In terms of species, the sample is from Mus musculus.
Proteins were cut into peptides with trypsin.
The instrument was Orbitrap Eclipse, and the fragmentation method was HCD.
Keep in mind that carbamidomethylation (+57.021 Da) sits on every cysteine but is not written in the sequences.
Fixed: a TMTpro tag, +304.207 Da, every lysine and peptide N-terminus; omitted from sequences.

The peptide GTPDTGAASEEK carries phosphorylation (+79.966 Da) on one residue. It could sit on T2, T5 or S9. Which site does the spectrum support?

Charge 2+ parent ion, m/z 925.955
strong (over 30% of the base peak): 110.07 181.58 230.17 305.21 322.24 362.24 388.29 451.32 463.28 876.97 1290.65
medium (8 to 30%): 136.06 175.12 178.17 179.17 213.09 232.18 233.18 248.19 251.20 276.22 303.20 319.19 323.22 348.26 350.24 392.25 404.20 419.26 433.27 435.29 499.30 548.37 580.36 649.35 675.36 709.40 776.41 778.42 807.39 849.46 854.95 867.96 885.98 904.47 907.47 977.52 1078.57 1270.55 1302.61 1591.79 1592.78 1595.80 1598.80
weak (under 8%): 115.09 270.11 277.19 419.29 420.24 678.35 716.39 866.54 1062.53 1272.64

Fits S9, not T5: b5 at 776.41 and b7 at 904.47. Placement on S9 fits b2 at 463.28, b4 at 675.36 and b7 at 904.47; placement on T2 does not. S9 carries the modification: GTPDTGAAS(+79.97)EEK.

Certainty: 99%
Explained peaks:
876.97: precursor-H3PO4^2
305.21: whole tag
451.32: y1
463.28: b2
1290.65: y10-H3PO4
362.24: b1
849.46: y5-H3PO4
675.36: b4
1078.57: y8-H3PO4
435.29: a2
580.36: y2
904.47: b7
778.42: y4-H3PO4
776.41: b5
977.52: y7-H3PO4
1302.61: b11-H3PO4
709.40: y3